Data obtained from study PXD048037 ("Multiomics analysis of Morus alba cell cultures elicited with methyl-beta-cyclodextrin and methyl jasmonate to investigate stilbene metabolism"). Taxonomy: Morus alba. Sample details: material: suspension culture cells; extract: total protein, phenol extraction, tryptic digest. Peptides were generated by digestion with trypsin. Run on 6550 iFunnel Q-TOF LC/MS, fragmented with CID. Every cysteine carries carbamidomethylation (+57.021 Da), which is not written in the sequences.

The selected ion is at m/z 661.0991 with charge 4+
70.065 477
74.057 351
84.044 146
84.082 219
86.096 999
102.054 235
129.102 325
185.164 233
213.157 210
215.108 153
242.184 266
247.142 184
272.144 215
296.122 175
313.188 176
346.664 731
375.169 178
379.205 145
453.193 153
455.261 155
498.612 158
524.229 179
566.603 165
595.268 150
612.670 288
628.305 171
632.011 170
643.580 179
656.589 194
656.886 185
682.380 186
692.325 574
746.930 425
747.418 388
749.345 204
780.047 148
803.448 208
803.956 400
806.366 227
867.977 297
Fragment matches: 453.19 (y_3 +MM[Oxidation]R), 524.23 (y_4 +A), 595.27 (y_5 +A), 692.33 (y_6 +P), 346.66 (y_6²⁺), 749.35 (y_7 +G), 375.17 (y_7²⁺), 806.37 (y_8 +G), 242.18 (b_2 +IK), 455.26 (b_12³⁺), 746.93 (b_13²⁺ +E), 803.45 (b_14²⁺ +I), 867.98 (b_15²⁺ +E), 612.67 (b_16³⁺ +T), 656.59 (parent-H2O⁴⁺), 70.07 (Imm-P), 84.04 (Imm-E-H2O), 84.08 (Imm-K-NH3), 86.10 (Imm-L/I), 102.05 (Imm-E), 803.96 (b_14²⁺ 13C)
ID: IKEDPSLKPILEEIETGGPAAMM[Oxidation]R [about even]; alternatively IKEDPSLKPILEEIETGGPAAM[Oxidation]MR [less likely]
The doubt is over which residue is modified.
Protein: Ankyrin repeat domain-containing protein 2 (L484_013768, W9QLS3); Location: 241-264; Measured neutral mass: 2640.367 Da